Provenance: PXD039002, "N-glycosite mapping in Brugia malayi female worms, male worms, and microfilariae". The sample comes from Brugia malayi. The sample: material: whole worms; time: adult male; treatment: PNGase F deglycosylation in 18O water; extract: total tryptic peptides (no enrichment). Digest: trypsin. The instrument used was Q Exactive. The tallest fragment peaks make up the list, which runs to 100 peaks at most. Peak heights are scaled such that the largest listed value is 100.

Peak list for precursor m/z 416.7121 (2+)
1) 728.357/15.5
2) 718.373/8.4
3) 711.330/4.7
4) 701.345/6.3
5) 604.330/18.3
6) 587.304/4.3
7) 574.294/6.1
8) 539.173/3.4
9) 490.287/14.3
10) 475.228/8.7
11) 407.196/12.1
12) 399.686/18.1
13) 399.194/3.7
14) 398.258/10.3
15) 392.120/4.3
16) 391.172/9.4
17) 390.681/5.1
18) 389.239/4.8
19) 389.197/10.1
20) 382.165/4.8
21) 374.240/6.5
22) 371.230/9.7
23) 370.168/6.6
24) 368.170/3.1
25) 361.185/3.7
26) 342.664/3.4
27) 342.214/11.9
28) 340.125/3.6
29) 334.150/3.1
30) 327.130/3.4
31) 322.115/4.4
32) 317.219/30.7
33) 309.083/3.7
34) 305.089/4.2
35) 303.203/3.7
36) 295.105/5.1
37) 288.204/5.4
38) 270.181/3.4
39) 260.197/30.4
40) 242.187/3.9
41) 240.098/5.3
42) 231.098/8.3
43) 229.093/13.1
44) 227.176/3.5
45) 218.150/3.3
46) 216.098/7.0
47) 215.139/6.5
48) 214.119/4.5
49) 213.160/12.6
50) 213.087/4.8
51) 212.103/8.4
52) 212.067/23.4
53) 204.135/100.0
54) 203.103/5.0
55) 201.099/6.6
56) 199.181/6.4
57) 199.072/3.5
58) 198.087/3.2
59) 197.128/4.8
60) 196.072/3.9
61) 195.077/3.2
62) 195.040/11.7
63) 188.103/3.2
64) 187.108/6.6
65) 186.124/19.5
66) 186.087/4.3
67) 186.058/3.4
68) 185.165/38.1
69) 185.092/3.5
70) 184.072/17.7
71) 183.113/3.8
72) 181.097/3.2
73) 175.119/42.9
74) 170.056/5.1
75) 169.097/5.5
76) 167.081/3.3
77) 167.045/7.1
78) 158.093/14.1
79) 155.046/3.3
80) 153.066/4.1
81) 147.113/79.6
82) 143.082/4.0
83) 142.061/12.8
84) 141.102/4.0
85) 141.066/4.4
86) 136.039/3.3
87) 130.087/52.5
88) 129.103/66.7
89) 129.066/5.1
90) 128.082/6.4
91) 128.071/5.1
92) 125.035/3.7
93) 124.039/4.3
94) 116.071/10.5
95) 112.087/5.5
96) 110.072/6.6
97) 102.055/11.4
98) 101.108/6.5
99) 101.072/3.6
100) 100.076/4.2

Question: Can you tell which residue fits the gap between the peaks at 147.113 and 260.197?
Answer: The gap amounts to 113.084; the matching residue is leucine or isoleucine (L/I) at residue mass 113.084.

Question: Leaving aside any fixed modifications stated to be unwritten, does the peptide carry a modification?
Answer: None to report.

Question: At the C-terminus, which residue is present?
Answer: Lysine [K].

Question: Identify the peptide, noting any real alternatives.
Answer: NNNTEIK (99%)

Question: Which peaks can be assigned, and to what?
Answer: y1 at 147.113 | y1-H2O at 129.103 | y1-NH3 at 130.087 | y2 at 260.197 | b2-NH3 at 212.067 | y5 at 604.330 | y4 at 490.287 | b2 at 229.093 | imm E at 102.055 | y3-H2O at 371.230 | y6 at 718.373 | a2 at 201.099 | imm K at 101.108 | y6-NH3 at 701.345 | y3 at 389.239 | y5-NH3 at 587.304 | y2-H2O at 242.187

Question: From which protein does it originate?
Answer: Bm11058 (Bm11058, A0A0K0IQH3), residues 130 to 136.

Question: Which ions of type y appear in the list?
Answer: y1, y2, y3, y4, y5 and y6.

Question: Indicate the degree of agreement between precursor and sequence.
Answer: Referenced to the computed m/z of 416.7116, the error is +1.2 ppm.

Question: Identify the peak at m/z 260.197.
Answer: Assignment for m/z 260.197: y2, i.e. the last 2 residues (IK), charge 1+.